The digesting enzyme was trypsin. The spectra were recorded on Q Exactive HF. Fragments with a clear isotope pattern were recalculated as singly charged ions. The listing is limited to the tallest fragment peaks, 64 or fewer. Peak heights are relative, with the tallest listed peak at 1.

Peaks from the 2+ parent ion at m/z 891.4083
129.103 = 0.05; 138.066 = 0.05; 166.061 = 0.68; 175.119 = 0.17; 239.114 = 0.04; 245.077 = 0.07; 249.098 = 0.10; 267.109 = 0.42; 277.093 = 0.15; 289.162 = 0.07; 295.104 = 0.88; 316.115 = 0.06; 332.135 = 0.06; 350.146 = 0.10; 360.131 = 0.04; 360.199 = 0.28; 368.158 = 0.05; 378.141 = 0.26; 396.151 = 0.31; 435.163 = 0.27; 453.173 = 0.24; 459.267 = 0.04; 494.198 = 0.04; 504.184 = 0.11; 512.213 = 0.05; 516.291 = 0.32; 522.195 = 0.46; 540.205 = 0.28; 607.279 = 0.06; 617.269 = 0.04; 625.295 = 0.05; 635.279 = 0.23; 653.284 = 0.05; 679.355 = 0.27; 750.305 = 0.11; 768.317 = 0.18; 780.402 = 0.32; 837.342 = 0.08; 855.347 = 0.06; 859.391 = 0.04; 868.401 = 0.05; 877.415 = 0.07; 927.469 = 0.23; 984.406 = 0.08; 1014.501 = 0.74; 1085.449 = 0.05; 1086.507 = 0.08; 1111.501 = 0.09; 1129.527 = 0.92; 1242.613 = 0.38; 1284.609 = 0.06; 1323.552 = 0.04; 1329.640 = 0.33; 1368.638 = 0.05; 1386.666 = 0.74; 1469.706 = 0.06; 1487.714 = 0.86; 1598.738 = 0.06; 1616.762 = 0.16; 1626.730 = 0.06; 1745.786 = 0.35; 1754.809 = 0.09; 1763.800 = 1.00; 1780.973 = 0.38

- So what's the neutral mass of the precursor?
  1780.802 Da [(m/z − 1.00728) × 2].

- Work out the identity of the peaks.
  y1 175.119
y2 289.162
y3 360.199
y4 459.267
y5 516.291
y6 679.355
y7 780.402
y8 927.469
y9 1014.501
y10 1129.527
y11 1242.613
y12 1329.640
y13 1386.666
y14 1487.714
y15 1616.762
b1 166.061
b2 295.104
b3 396.151
b4 453.173
b5 540.205
b6 653.284
b7 768.317
b8 855.347
b12 1323.552
y14-H2O 1469.706
y15-H2O 1598.738
b2-H2O 277.093
b3-H2O 378.141
b4-H2O 435.163
b5-H2O 522.195
b6-H2O 635.279
b7-H2O 750.305
b8-H2O 837.342
b9-H2O 984.406
b10-H2O 1085.449
a1 138.066
a2 267.109
a3 368.158
a5 512.213
a6 625.295

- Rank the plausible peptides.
  (+27.99)-HETGSIDSFTYGVANR
Certainty: strong